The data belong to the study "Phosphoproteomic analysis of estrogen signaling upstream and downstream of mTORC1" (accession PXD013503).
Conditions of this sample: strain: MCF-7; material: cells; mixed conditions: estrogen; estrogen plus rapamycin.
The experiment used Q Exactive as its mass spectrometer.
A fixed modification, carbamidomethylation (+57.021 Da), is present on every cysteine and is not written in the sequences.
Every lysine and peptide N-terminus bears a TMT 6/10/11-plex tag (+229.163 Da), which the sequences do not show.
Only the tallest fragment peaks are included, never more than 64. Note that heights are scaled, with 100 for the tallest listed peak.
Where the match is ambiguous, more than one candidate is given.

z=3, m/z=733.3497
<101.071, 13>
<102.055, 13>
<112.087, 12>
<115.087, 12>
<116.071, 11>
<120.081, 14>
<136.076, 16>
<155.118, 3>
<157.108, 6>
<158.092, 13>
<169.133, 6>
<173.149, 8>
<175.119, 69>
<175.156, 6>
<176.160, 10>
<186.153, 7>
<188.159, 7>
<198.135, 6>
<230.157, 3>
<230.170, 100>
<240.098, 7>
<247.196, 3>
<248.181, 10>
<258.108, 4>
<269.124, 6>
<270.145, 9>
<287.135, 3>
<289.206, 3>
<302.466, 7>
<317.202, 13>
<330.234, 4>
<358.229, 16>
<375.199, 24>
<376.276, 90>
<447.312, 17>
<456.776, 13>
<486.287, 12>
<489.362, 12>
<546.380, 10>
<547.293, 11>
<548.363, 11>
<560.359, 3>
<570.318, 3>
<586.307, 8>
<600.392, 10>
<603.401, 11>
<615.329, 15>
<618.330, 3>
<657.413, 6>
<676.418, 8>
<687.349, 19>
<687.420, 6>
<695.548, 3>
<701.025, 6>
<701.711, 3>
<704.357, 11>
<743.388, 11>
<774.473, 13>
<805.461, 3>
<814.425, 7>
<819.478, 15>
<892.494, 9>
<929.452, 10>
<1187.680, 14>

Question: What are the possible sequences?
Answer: QQEQADS[Phospho]LERSLEAER
Assignment confidence: 90%
Alternative assignments: QQEQADSLERS[Phospho]LEAER, 5%

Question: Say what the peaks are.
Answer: imm Q = 101.071, imm E = 102.055, imm R-NH3 = 112.087, y1-H2O = 157.108, y1-NH3 = 158.092, y1 = 175.119, whole tag = 230.170, y2-NH3 = 287.135, a1 = 330.234, b1 = 358.229, y3 = 375.199, b2 = 486.287, y10-H3PO4++ = 586.307, b3 = 615.329, y6 = 704.357, b4 = 743.388, b5 = 814.425, b6 = 929.452

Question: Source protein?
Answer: Nuclear mitotic apparatus protein 1 (NUMA1, Q14980), residues 1139 to 1154.

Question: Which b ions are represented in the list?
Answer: b1, b2, b3, b4, b5 and b6.